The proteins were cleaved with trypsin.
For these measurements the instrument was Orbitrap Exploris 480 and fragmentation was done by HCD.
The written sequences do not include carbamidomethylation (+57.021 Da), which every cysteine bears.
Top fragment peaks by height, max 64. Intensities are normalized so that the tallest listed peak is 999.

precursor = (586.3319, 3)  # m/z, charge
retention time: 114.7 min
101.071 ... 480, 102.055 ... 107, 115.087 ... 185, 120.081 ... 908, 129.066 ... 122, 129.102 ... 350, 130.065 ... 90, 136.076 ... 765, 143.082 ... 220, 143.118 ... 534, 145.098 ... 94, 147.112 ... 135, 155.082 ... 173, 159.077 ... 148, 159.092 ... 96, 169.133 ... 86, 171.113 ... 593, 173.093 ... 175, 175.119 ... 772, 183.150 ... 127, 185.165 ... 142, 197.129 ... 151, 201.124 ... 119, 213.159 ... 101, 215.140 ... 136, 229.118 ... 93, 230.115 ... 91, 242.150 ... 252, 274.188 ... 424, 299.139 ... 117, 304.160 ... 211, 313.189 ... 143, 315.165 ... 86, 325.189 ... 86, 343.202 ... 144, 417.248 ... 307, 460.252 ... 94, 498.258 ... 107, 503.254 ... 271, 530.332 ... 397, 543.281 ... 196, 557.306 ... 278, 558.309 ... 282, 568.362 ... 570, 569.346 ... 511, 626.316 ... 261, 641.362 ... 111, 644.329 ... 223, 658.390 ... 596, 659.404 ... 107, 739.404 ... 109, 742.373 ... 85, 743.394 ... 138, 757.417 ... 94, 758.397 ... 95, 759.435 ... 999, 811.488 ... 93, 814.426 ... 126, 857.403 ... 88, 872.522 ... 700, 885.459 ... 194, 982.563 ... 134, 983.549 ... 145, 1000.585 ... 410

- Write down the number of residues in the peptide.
  Residue count: 16.

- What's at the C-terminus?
  R, arginine.

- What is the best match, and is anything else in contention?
  1. VAATAETLQLTQLLER, confident

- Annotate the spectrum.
  759.435 (y6) | 175.119 (y1) | 872.522 (y7) | 658.390 (y5) | 171.113 (b2) | 143.118 (a2) | 101.071 (imm Q) | 1000.585 (y8) | 530.332 (y4) | 417.248 (y3) | 626.316 (b7-H2O) | 242.150 (b3) | 644.329 (b7) | 143.082 (AA internal) | 304.160 (y2) | 543.281 (b6) | 885.459 (b9) | 115.087 (AA-CO internal) | 173.093 (AT internal) | 155.082 (AT-H2O internal) | 197.129 (TL-H2O internal) | 983.549 (y8-NH3) | 343.202 (b4) | 215.140 (TL internal) | 982.563 (y8-H2O) | 641.362 (y5-NH3) | 739.404 (b8-H2O) | 102.055 (imm E) | 757.417 (b8) | 145.098 (AT-CO internal) | 230.115 (TQ internal) | 315.165 (AATA internal) | 325.189 (b4-H2O)

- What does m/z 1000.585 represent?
  At m/z 1000.585: y8, corresponding to the last 8 residues (QLTQLLER), charge 1+.

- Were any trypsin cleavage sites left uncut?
  No.